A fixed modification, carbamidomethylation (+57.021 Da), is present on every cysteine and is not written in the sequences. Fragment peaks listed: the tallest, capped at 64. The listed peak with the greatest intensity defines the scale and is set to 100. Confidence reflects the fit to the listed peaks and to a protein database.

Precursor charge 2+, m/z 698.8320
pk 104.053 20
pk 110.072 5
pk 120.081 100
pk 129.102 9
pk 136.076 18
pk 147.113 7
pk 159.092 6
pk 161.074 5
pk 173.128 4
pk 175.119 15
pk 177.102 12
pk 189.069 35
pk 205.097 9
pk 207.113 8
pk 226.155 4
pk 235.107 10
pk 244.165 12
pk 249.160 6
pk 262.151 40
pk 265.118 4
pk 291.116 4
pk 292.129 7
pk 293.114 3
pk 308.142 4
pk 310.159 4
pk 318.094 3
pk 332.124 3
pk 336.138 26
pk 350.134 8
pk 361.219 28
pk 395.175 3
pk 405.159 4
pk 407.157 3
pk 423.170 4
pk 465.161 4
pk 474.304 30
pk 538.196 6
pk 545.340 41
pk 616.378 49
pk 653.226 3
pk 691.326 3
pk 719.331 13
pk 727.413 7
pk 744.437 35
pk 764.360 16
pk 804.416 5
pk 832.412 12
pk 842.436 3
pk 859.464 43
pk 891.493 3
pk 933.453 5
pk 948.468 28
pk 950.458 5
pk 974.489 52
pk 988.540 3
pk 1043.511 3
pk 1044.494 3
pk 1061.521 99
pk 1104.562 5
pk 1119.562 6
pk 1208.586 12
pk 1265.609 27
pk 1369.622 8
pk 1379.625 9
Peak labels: immonium F at 120.081; y10 at 1061.521; y9 at 974.489; y6 at 616.378; y8 at 859.464; y5 at 545.340; y2 at 262.151; b2 at 189.069; y7 at 744.437; y4 at 474.304; y3 at 361.219; y12 at 1265.609; b3 at 336.138; immonium M at 104.053; y1 at 175.119; y11 at 1208.586; internal GF-CO at 177.102; internal FS at 235.107; internal GF at 205.097; internal FSD at 350.134; internal FS-CO at 207.113; y7-NH3 at 727.413; internal GFS at 292.129; b5 at 538.196; a2 at 161.074; a3 at 308.142; b4-H2O at 405.159; internal FSDD at 465.161; b4 at 423.170; y10-H2O at 1043.511; y10-NH3 at 1044.494; internal GFSD at 407.157; internal SDD at 318.094; a4 at 395.175; b6 at 653.226; y8-NH3 at 842.436; internal FSD-H2O at 332.124
Top candidate: MGFSDDQAALVSR
Confidence: 99%
Mods: none
Precursor error: +3.0 ppm
Intensity explained: 79%
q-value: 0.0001

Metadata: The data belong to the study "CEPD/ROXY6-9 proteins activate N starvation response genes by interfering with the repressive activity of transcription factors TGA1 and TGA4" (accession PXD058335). The sample under study is from Arabidopsis thaliana. The sample: strain: Col-0; material: root; treatment: biotin 150 µM, 1 h; extract: streptavidin pull-down of biotinylated proteins. Proteins were cut into peptides with trypsin. The measurements were made on Q Exactive HF. Processing: isotope clusters collapsed and converted to charge 1; other peaks left as measured.